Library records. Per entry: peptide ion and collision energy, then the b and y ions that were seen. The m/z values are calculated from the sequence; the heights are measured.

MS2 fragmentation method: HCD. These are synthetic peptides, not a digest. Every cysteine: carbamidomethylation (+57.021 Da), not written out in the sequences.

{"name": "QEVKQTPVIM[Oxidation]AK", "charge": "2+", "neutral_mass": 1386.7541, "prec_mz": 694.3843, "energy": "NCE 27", "m_z": [147.113, 218.150, 258.108, 357.177, 365.185, 565.834, 674.391, 775.438, 903.497, 1031.592], "relInt": [59, 67, 72, 70, 73, 53, 84, 99, 100, 75], "ion": ["y1", "y2", "b2", "b3", "y3", "y10²⁺", "y6", "y7", "y8", "y9"]}

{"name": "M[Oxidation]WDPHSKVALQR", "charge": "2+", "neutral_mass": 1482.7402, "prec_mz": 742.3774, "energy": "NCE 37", "m_z": [175.119, 303.178, 334.122, 416.262, 449.149, 469.780, 487.299, 518.307, 575.820, 586.367, 668.860, 714.462, 801.494, 938.553, 1035.606, 1150.633], "relInt": [30, 9, 19, 5, 19, 42, 27, 78, 4, 30, 4, 33, 100, 23, 96, 10], "ion": ["y1", "y2", "b2", "y3", "b3", "y8²⁺", "y4", "y9²⁺", "y10²⁺", "y5", "y11²⁺", "y6", "y7", "y8", "y9", "y10"]}

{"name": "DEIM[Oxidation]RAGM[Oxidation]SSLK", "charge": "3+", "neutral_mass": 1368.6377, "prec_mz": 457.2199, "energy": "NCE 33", "m_z": [147.113, 217.634, 245.077, 260.197, 331.152, 347.229, 358.161, 433.232, 434.261, 506.749, 563.291, 581.296, 627.813, 638.318, 709.355], "relInt": [72, 2, 84, 18, 3, 9, 4, 29, 18, 94, 100, 4, 9, 10, 5], "ion": ["y1", "y4²⁺", "b2", "y2", "b5²⁺", "y3", "b3", "y8²⁺", "y4", "y9²⁺", "y10²⁺", "y5", "y11²⁺", "y6", "y7"]}

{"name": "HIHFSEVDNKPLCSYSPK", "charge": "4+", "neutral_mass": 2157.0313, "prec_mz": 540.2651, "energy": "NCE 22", "m_z": [244.166, 268.142, 311.658, 376.180, 388.209, 425.714, 469.903, 476.234, 483.227, 526.589, 590.950, 597.303, 654.816, 674.331, 704.350, 741.324, 751.352, 768.872, 812.388, 951.460], "relInt": [6, 9, 69, 50, 34, 89, 12, 34, 39, 7, 36, 41, 85, 20, 100, 19, 24, 64, 53, 29], "ion": ["y2", "b4²⁺", "b5²⁺", "b6²⁺", "b3", "b7²⁺", "y12³⁺", "y8²⁺", "b8²⁺", "b13³⁺", "y15³⁺", "y10²⁺", "y11²⁺", "y17³⁺", "y12²⁺", "y6", "b6", "y13²⁺", "y14²⁺", "y8"]}

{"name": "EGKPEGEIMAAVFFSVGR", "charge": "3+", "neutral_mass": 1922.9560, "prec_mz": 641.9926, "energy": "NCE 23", "m_z": [175.119, 232.140, 331.209, 356.692, 406.227, 418.241, 486.229, 521.747, 557.266, 565.309, 606.800, 680.334, 712.378, 727.326, 805.406, 811.446, 840.410, 882.483, 953.520, 1042.487, 1113.525, 1212.593], "relInt": [17, 4, 6, 15, 3, 34, 12, 37, 54, 61, 37, 4, 100, 4, 4, 34, 17, 28, 13, 9, 20, 11], "ion": ["y1", "y2", "y3", "y6²⁺", "y7²⁺", "y4", "b9²⁺", "b10²⁺", "b11²⁺", "y5", "b12²⁺", "b13²⁺", "y6", "b7", "y15²⁺", "y7", "b8", "y8", "y9", "b10", "b11", "b12"]}

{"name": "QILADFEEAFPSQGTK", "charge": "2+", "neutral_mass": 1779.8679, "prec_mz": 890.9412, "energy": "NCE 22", "m_z": [147.113, 242.150, 305.182, 355.234, 426.271, 433.241, 520.273, 541.298, 617.325, 688.366, 764.394, 817.409, 835.431, 946.452, 964.473, 1017.489, 1093.516, 1164.557, 1240.584, 1355.611, 1426.649], "relInt": [26, 21, 14, 19, 17, 4, 5, 12, 100, 10, 47, 19, 25, 9, 23, 25, 24, 27, 20, 29, 29], "ion": ["y1", "b2", "y3", "b3", "b4", "y4", "y5", "b5", "y6", "b6", "y7", "b7", "y8", "b8", "y9", "b9", "y10", "b10", "y11", "y12", "y13"]}

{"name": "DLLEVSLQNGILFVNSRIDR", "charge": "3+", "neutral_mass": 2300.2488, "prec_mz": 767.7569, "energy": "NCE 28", "m_z": [175.119, 229.118, 342.202, 380.707, 430.241, 471.245, 503.775, 560.317, 570.313, 645.370, 646.363, 657.345, 702.391, 766.421, 770.429, 822.963, 866.479, 916.013, 980.534, 1037.076], "relInt": [4, 33, 25, 1, 1, 23, 1, 2, 7, 4, 1, 2, 11, 28, 1, 21, 100, 62, 52, 14], "ion": ["y1", "b2", "b3", "y6²⁺", "y7²⁺", "b4", "y8²⁺", "y9²⁺", "b5", "y11²⁺", "y5", "b6", "y12²⁺", "y13²⁺", "b7", "y14²⁺", "y15²⁺", "y16²⁺", "y17²⁺", "y18²⁺"]}

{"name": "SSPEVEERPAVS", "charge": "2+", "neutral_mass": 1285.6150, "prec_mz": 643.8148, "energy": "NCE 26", "m_z": [106.050, 175.071, 205.118, 272.124, 276.155, 373.208, 401.167, 443.735, 457.714, 500.235, 506.241, 508.256, 529.309, 541.759, 556.783, 591.293, 600.299, 629.278, 658.352, 758.320, 787.394, 886.463, 914.421, 1015.505, 1082.511, 1112.558, 1181.580], "relInt": [1, 4, 1, 1, 1, 3, 3, 1, 1, 2, 1, 1, 2, 1, 100, 2, 2, 1, 3, 1, 7, 6, 2, 2, 1, 3, 1], "ion": ["y1", "b2", "y2", "b3", "y3", "y4", "b4", "y8²⁺", "b8²⁺", "b5", "b9²⁺", "y9²⁺", "y5", "b10²⁺", "y10²⁺", "b11²⁺", "y11²⁺", "b6", "y6", "b7", "y7", "y8", "b8", "y9", "b10", "y10", "b11"]}

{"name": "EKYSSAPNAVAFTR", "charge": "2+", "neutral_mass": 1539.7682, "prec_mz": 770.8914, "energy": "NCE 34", "m_z": [175.119, 258.145, 276.167, 421.208, 423.235, 438.240, 494.272, 508.240, 593.341, 595.272, 664.378, 666.309, 706.370, 778.421, 875.473, 946.510, 948.442, 1033.542, 1120.575, 1265.616, 1283.638], "relInt": [15, 15, 4, 25, 6, 3, 14, 3, 8, 2, 7, 3, 3, 6, 100, 26, 1, 30, 54, 3, 47], "ion": ["y1", "b2", "y2", "b3", "y3", "y8²⁺", "y4", "b4", "y5", "b5", "y6", "b6", "y13²⁺", "y7", "y8", "y9", "b9", "y10", "y11", "b12", "y12"]}

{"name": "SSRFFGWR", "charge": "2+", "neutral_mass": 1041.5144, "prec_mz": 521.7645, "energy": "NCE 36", "m_z": [175.071, 175.119, 331.172, 418.220, 434.732, 565.288, 682.331, 712.357, 868.410], "relInt": [8, 100, 12, 14, 10, 47, 35, 68, 13], "ion": ["b2", "y1", "b3", "y3", "y6²⁺", "y4", "b6", "y5", "b7"]}

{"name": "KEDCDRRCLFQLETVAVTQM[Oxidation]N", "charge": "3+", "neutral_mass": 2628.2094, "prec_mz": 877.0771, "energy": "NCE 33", "m_z": [133.061, 258.145, 280.096, 373.172, 408.155, 509.202, 608.271, 648.229, 690.811, 754.840, 778.376, 811.382, 875.904, 913.450, 926.427, 975.962, 1011.480, 1061.014, 1111.538, 1175.568], "relInt": [28, 1, 100, 3, 10, 11, 2, 14, 4, 6, 2, 7, 20, 4, 18, 36, 86, 41, 15, 21], "ion": ["y1", "b2", "y2", "b3", "y3", "y4", "y5", "b5", "b10²⁺", "b11²⁺", "y7", "b12²⁺", "b13²⁺", "y15²⁺", "b14²⁺", "b15²⁺", "b16²⁺", "b17²⁺", "b18²⁺", "b19²⁺"]}

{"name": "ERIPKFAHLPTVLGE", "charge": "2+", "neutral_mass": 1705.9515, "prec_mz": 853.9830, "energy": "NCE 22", "m_z": [286.151, 399.235, 546.819, 615.335, 624.383, 645.870, 695.404, 728.419, 751.946, 771.451, 780.456, 789.462, 842.488, 865.478, 936.515, 979.547, 1092.631, 1308.731], "relInt": [3, 7, 8, 50, 6, 7, 54, 10, 100, 5, 32, 25, 6, 5, 5, 12, 47, 7], "ion": ["b2", "b3", "b9²⁺", "y6", "b5", "b11²⁺", "b12²⁺", "y7", "b13²⁺", "b6", "b14²⁺", "y14²⁺", "b7", "y8", "y9", "b8", "b9", "y12"]}

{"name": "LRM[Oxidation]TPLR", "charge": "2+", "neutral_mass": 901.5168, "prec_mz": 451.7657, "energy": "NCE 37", "m_z": [175.119, 259.641, 270.192, 288.203, 308.168, 385.256, 486.303, 518.276, 615.328, 633.339, 728.412], "relInt": [100, 4, 13, 3, 6, 60, 21, 10, 2, 9, 5], "ion": ["y1", "b4²⁺", "b2", "y2", "b5²⁺", "y3", "y4", "b4", "b5", "y5", "b6"]}